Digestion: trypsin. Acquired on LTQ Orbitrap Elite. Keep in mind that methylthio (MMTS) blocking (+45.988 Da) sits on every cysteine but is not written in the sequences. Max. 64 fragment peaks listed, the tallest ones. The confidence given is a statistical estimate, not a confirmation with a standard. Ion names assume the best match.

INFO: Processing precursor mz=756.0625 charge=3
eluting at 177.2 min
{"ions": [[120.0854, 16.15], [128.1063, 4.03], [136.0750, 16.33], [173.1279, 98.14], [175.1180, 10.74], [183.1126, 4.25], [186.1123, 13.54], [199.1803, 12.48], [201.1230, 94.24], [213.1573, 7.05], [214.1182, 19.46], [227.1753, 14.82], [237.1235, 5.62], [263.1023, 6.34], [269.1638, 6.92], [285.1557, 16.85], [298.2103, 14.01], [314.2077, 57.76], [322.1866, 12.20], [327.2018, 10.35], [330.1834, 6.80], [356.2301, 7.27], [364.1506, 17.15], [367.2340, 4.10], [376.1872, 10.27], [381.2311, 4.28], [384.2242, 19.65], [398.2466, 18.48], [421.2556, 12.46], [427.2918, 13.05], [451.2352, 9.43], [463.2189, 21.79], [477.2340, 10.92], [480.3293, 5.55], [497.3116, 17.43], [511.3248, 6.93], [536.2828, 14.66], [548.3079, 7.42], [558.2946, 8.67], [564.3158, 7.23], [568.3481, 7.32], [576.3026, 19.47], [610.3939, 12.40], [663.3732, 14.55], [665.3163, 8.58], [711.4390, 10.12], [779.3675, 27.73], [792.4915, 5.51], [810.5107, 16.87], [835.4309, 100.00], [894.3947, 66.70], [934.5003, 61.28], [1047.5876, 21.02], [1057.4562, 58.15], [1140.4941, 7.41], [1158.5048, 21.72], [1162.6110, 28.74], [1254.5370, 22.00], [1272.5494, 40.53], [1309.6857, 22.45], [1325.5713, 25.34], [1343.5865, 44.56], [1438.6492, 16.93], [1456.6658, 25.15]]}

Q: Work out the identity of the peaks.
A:
- y(1), 175.1180
- y(2), 322.1866
- y(3), 421.2556
- y(4), 536.2828
- y(6), 779.3675
- y(7), 894.3947
- y(8), 1057.4562
- y(9), 1158.5048
- y(10), 1272.5494
- y(11), 1343.5865
- y(12), 1456.6658
- b(2), 201.1230
- b(3), 314.2077
- b(4), 427.2918
- b(7), 711.4390
- b(8), 810.5107
- y(9)-H2O, 1140.4941
- y(10)-H2O, 1254.5370
- y(11)-H2O, 1325.5713
- y(12)-H2O, 1438.6492
- b(2)-H2O, 183.1126
- b(8)-H2O, 792.4915
- a(2), 173.1279
- IL-CO internal, 199.1803
- VN internal, 214.1182
- IL internal, 227.1753
- AVN internal, 285.1557
- LLA internal, 298.2103
- NVL internal, 327.2018
- AVNV internal, 384.2242
- imm Y, 136.0750

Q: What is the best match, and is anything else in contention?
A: SILLAVNVLANTYDNEDVFR
ID confidence: 99%

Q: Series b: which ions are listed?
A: b2, b3, b4, b7 and b8.

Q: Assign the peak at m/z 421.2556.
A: The signal at m/z 421.2556 corresponds to y(3), namely the last 3 residues (VFR), charge 1+.

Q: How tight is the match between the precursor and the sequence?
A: Calculated m/z: 756.0620; error: +0.7 ppm.

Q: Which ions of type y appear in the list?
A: y1, y2, y3, y4, y6, y7, y8, y9, y10, y11 and y12.